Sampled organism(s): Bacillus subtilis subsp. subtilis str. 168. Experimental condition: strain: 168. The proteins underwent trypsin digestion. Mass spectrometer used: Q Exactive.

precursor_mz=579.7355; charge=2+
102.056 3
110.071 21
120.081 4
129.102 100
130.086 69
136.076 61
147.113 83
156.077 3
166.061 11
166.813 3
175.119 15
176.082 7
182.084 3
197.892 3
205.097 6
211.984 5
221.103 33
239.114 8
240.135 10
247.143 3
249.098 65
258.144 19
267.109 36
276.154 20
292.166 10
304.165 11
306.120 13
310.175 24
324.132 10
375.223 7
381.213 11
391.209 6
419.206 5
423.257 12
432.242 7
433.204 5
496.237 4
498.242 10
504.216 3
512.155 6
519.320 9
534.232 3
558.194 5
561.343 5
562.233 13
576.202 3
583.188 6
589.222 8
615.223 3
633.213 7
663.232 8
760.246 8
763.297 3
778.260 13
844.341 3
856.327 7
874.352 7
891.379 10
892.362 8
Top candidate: EHGLDSDAYK plus an aluminium ion in place of three protons (+23.958 Da), site not determined [fairly high]
Observed mass: 1157.456 Da
Peak labels:
102.056 3 a1
110.071 21 imm H
120.081 4 ?
129.102 100 y1-18
130.086 69 y1-17
136.076 61 imm Y
147.113 83 y1
156.077 3 ?
166.061 11 ?
166.813 3 ?
175.119 15 ?
176.082 7 ?
182.084 3 ?
197.892 3 ?
205.097 6 ?
211.984 5 ?
221.103 33 ?
239.114 8 a2
240.135 10 ?
247.143 3 ?
249.098 65 b2-18
258.144 19 ?
267.109 36 b2
276.154 20 ?
292.166 10 y2-18
304.165 11 ?
306.120 13 b3-18
310.175 24 y2
324.132 10 b3
375.223 7 ?
381.213 11 y3
391.209 6 ?
419.206 5 b4-18
423.257 12 ?
432.242 7 ?
433.204 5 ?
496.237 4 y4
498.242 10 ?
504.216 3 ?
512.155 6 ?
519.320 9 ?
534.232 3 ?
558.194 5 b5-18
561.343 5 ?
562.233 13 ?
576.202 3 b5
583.188 6 ?
589.222 8 ?
615.223 3 ?
633.213 7 ?
663.232 8 b6
760.246 8 b7-18
763.297 3 ?
778.260 13 b7
844.341 3 ?
856.327 7 ?
874.352 7 y8-18
891.379 10 ?
892.362 8 y8